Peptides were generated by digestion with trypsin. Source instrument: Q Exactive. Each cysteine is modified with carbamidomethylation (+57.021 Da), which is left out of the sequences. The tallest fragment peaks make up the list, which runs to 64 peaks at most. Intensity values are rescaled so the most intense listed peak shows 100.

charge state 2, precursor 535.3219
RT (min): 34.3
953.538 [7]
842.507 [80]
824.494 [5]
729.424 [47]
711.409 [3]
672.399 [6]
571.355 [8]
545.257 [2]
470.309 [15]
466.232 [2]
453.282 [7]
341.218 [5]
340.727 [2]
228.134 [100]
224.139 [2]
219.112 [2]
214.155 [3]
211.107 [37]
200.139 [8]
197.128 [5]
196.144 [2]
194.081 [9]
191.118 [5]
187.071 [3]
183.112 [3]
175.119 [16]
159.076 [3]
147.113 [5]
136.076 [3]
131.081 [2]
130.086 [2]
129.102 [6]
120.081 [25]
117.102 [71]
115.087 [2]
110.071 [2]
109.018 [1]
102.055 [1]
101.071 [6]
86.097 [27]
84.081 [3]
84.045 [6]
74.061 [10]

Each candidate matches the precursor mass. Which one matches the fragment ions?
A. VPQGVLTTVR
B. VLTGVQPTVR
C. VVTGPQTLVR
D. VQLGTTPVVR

Choice D (VQLGTTPVVR).

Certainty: confident
Annotation:
74.06: imm T
84.05: imm Q-NH3
86.10: imm L/I
101.07: imm Q
131.08: int GT-CO
159.08: int GT
175.12: y1
197.13: int PV
200.14: a2
211.11: b2-NH3
228.13: b2
341.22: b3
453.28: y4-NH3
470.31: y4
571.36: y5
672.40: y6
711.41: y7-H2O
729.42: y7
824.49: y8-H2O
842.51: y8
953.54: y9-NH3